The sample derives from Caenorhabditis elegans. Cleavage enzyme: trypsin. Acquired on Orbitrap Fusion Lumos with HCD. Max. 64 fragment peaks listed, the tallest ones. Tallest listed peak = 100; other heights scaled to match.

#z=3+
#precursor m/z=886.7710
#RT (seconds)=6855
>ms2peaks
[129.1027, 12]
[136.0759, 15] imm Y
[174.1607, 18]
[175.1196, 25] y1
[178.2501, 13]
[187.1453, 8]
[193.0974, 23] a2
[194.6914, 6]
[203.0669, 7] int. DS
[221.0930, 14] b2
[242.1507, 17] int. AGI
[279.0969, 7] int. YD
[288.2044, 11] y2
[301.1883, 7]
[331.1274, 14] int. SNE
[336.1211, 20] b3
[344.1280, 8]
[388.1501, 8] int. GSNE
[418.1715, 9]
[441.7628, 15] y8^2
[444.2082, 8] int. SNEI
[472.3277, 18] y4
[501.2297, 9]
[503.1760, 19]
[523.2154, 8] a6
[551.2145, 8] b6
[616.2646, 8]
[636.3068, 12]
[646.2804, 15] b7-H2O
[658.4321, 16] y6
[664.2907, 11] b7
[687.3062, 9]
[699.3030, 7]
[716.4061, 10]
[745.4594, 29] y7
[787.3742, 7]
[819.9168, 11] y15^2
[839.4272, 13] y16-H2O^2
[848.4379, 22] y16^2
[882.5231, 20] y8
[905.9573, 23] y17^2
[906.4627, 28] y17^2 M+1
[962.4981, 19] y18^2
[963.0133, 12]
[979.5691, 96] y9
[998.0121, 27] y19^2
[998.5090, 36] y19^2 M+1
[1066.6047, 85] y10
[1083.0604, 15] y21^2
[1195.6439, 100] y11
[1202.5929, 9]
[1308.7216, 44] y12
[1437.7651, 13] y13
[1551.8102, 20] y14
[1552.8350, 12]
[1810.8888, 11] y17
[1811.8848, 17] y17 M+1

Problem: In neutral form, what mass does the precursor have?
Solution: The m/z less the proton mass (1.00728), all multiplied by 3, is 2657.291 Da.

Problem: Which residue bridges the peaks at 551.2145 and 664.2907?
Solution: Delta = 113.0762; match: leucine or isoleucine (L/I) (residue mass 113.0841).

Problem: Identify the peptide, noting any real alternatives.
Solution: GYDSAGIAIDGSNEIESPHSSVALLR
Chance of being right: 0.99

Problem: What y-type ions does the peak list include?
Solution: y1, y2, y4, y6, y7, y8, y9, y10, y11, y12, y13, y14, y15, y16, y17, y18, y19 and y21.

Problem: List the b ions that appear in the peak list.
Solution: b2, b3, b6 and b7.